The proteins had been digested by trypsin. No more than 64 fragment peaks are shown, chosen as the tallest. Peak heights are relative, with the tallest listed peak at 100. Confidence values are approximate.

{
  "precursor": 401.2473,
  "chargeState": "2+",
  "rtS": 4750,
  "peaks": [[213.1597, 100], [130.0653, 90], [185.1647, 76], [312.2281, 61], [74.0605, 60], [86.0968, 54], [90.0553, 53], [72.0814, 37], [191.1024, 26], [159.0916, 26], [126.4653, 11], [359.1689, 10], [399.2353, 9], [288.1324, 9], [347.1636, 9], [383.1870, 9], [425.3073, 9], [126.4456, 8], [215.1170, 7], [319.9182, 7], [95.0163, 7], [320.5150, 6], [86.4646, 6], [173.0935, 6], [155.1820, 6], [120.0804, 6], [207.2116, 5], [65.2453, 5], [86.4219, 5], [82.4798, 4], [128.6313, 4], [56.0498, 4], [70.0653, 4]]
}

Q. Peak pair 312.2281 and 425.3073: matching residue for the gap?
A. The distance between the peaks is 113.0792, which fits the residue mass of leucine or isoleucine (L/I), 113.0841.

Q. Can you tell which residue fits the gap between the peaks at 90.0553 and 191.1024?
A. The distance between the peaks is 101.0471, which fits the residue mass of threonine (T), 101.0477.

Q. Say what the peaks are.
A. 90.0553 is y1; 191.1024 is y2; 213.1597 is b2; 312.2281 is b3; 425.3073 is b4; 173.0935 is y2-H2O; 359.1689 is y3-H2O; 185.1647 is a2; 288.1324 is internal WT; 72.0814 is imm(V); 74.0605 is imm(T); 86.0968 is imm(L/I); 159.0916 is imm(W)

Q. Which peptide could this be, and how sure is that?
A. VIVLWTA, probability 0.95